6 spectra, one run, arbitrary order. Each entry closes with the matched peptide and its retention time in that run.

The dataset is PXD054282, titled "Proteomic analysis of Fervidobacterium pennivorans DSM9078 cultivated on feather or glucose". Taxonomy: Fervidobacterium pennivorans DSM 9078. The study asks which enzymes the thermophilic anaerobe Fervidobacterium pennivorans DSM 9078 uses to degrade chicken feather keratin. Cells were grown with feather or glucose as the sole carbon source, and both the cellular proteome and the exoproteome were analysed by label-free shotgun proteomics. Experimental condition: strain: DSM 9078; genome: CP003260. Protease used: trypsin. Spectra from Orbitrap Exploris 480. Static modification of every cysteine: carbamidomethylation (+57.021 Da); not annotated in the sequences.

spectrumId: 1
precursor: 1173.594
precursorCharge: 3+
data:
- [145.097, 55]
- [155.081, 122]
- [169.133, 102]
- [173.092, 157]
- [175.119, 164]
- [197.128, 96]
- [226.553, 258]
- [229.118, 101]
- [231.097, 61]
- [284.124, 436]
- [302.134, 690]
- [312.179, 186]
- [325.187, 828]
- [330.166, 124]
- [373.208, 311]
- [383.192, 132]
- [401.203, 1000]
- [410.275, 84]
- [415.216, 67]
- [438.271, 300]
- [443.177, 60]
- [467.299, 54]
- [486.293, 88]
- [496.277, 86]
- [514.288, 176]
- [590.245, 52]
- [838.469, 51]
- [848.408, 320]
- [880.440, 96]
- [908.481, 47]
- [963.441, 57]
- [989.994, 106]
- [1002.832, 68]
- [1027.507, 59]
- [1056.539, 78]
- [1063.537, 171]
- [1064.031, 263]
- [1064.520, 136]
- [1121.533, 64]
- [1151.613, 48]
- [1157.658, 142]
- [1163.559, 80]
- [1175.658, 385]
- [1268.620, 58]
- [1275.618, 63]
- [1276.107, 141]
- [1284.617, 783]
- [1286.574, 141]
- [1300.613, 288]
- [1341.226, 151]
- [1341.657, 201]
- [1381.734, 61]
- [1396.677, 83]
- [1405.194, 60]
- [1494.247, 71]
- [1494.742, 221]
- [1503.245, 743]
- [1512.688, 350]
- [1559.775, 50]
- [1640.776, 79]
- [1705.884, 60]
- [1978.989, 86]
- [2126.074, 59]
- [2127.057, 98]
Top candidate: ATEVIPVQIPTEDFPIQKPDHSIDYLMEHR
Posterior probability: 0.99
Could also be: none found
Labelled peaks: 145.097 = a2, 155.081 = b2-18, 169.133 = int PV-28, 173.092 = b2, 175.119 = y1, 197.128 = int PV, 229.118 = int EV, 231.097 = int TE, 284.124 = b3-18, 302.134 = b3, 312.179 = y2, 325.187 = int PVQ, 330.166 = int TEV, 373.208 = a4, 383.192 = b4-18, 401.203 = b4, 438.271 = int IPVQ, 443.177 = int PTED, 467.299 = int PIQK, 486.293 = a5, 496.277 = b5-18, 514.288 = b5, 590.245 = int PTEDF, 838.469 = b8, 848.408 = y6, 963.441 = y7, 989.994 = y16^2+, 1063.537 = y17^2+, 1064.031 = y17^2+ 13C, 1163.559 = y9, 1275.618 = y21-18^2+, 1276.107 = y21-17^2+, 1284.617 = y21^2+, 1300.613 = y10, 1396.677 = y23-17^2+, 1405.194 = y23^2+, 1494.247 = y25-18^2+, 1494.742 = y25-17^2+, 1503.245 = y25^2+, 1512.688 = y12, 1559.775 = y26^2+, 1640.776 = y13, 1978.989 = y16, 2126.074 = y17
Retention time: 85.8 min

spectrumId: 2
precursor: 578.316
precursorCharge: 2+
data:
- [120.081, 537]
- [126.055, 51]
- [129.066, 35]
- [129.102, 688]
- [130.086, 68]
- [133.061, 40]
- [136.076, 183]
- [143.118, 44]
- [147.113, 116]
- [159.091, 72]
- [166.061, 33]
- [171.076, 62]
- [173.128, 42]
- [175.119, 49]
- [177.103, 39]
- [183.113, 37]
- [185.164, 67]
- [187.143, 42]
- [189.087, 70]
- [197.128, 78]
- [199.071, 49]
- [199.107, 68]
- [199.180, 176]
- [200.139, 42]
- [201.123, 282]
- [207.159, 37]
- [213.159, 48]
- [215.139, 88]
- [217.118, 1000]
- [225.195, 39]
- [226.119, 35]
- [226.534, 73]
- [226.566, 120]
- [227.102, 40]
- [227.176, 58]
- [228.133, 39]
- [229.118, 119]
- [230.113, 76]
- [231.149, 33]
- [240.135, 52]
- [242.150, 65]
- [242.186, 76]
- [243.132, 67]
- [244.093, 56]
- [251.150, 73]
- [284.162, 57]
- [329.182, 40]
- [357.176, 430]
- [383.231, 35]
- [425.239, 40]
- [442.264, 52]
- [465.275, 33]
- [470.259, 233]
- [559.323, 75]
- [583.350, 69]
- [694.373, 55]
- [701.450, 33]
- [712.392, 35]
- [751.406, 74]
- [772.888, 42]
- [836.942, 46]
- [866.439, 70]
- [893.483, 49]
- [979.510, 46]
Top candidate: DIQIIENIPT
Posterior probability: 0.99
Could also be: none found
Labelled peaks: 199.107 = y2-18, 201.123 = a2, 217.118 = y2, 229.118 = b2, 329.182 = a3, 357.176 = b3, 442.264 = a4, 470.259 = b4, 583.350 = b5, 694.373 = b6-18, 712.392 = b6
Retention time: 92.7 min

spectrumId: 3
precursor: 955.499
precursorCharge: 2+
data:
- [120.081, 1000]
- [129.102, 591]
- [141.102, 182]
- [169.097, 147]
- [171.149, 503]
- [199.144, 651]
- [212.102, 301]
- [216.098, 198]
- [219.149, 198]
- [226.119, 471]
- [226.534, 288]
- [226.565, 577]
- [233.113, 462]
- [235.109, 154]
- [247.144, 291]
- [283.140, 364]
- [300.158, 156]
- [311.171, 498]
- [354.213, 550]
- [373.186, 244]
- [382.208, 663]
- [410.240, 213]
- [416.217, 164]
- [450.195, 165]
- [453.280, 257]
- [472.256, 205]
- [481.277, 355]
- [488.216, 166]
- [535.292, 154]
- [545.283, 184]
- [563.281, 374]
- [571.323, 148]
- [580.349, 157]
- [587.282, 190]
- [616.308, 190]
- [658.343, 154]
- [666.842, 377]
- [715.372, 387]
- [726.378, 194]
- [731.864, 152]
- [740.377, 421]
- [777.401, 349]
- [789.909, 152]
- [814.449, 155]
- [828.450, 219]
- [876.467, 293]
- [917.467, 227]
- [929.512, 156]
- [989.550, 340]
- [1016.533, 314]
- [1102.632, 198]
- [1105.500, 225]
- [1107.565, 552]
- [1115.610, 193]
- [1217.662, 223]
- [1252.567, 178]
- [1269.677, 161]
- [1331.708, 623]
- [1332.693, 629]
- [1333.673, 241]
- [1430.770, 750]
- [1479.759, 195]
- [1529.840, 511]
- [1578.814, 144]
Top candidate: FSTNLSTLKDPQFVVVD
Posterior probability: 0.99
Could also be: none found
Labelled peaks: 120.081 = Imm-F, 233.113 = y2, 235.109 = b2, 373.186 = int PQF, 450.195 = b4, 472.256 = int PQFV, 488.216 = int DPQF, 545.283 = b10-18^2+, 563.281 = b5, 571.323 = int PQFVV, 666.842 = b12^2+, 731.864 = b13-17^2+, 740.377 = b13^2+, 789.909 = b14^2+, 1107.565 = b10, 1578.814 = b14
Retention time: 83.8 min

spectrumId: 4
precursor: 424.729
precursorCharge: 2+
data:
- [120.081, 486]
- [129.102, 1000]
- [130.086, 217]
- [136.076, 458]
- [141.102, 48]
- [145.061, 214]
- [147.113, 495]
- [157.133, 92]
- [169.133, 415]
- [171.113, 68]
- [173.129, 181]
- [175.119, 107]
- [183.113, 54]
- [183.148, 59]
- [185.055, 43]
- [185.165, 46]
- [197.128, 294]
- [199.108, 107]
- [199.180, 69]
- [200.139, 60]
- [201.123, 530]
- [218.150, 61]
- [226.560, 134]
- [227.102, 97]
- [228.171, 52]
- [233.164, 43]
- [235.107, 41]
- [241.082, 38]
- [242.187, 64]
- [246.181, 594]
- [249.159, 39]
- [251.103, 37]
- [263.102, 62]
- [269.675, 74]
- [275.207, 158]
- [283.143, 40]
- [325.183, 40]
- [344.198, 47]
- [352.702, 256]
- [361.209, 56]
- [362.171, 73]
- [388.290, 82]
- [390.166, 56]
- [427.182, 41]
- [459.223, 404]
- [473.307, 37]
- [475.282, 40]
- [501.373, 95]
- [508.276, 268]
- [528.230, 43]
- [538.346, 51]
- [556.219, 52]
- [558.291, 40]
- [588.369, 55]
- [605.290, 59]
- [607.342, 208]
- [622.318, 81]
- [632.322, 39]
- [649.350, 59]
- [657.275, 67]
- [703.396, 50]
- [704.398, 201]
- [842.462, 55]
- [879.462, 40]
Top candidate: GSPVFDVK
Posterior probability: 0.99
Could also be: none found
Labelled peaks: 120.081 = Imm-F, 129.102 = y1-18, 130.086 = y1-17, 145.061 = b2, 147.113 = y1, 228.171 = y2-18, 246.181 = y2, 344.198 = int PVF, 352.702 = y6^2+, 361.209 = y3, 362.171 = int VFD, 459.223 = int PVFD, 508.276 = y4, 558.291 = int PVFDV, 607.342 = y5, 704.398 = y6
Retention time: 39.4 min

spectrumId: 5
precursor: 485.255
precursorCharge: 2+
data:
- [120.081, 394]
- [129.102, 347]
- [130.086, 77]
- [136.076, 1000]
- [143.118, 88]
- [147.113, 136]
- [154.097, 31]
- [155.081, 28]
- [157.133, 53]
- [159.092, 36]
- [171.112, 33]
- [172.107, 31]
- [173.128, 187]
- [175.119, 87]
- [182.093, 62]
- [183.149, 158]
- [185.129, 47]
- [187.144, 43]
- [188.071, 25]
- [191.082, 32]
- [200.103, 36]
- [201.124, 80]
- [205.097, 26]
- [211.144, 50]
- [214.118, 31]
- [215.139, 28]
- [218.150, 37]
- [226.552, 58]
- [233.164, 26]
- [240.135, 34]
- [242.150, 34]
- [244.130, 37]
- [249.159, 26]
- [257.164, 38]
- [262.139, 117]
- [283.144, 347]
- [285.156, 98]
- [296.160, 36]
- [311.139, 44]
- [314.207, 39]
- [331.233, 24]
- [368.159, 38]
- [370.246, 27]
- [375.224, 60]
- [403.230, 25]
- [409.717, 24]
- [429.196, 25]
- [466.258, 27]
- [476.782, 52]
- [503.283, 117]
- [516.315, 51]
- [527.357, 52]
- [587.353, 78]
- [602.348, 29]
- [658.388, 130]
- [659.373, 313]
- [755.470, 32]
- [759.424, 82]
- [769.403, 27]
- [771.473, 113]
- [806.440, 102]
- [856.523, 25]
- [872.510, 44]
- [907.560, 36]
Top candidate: YFGVGAIDK
Posterior probability: 0.99
Could also be: none found
Labelled peaks: 120.081 = Imm-F, 129.102 = y1-18, 130.086 = y1-17, 136.076 = Imm-Y, 147.113 = y1, 157.133 = int AI-28, 185.129 = int AI, 205.097 = int FG, 214.118 = int GVG, 242.150 = int GAI, 244.130 = y2-18, 262.139 = y2, 283.144 = a2, 285.156 = int GVGA, 311.139 = b2, 368.159 = b3, 375.224 = y3, 503.283 = y5, 602.348 = y6, 659.373 = y7, 806.440 = y8
Retention time: 53.8 min

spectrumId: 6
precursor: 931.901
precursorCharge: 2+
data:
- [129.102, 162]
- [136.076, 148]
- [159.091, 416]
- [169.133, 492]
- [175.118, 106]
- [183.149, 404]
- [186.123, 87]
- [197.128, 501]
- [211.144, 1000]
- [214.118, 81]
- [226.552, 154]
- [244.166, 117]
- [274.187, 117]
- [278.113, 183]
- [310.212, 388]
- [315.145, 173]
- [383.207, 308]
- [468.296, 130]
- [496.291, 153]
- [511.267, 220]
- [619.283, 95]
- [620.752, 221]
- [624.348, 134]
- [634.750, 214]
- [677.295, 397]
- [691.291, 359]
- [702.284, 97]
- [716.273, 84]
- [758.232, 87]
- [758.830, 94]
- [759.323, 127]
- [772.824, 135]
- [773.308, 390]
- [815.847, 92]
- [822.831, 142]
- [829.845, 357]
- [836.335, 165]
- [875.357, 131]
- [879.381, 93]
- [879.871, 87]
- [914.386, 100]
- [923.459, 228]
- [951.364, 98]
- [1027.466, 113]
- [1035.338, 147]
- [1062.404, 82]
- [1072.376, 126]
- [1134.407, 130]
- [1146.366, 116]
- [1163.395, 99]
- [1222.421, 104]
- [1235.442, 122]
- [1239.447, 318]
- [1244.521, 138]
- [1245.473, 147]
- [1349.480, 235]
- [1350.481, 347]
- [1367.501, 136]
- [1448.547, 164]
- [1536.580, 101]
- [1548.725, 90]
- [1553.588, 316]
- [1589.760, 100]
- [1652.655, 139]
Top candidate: IPVWQCQDCGHYNVS
Posterior probability: 0.99
Could also be: none found
Labelled peaks: 136.076 = Imm-Y, 159.091 = Imm-W, 169.133 = int PV-28, 183.149 = a2, 186.123 = int NV-28, 197.128 = int PV, 211.144 = b2, 214.118 = int NV, 278.113 = int YN, 310.212 = b3, 315.145 = int WQ, 383.207 = int PVW, 468.296 = a4, 496.291 = b4, 511.267 = int PVWQ, 619.283 = y5, 624.348 = b5, 691.291 = b11^2+, 772.824 = b12^2+, 829.845 = b13^2+, 836.335 = y7, 875.357 = y14^2+, 879.381 = b14^2+, 951.364 = y8, 1027.466 = b8, 1222.421 = y10-17, 1239.447 = y10, 1244.521 = b10, 1350.481 = y11-17, 1367.501 = y11, 1553.588 = y12, 1652.655 = y13
Retention time: 58.0 min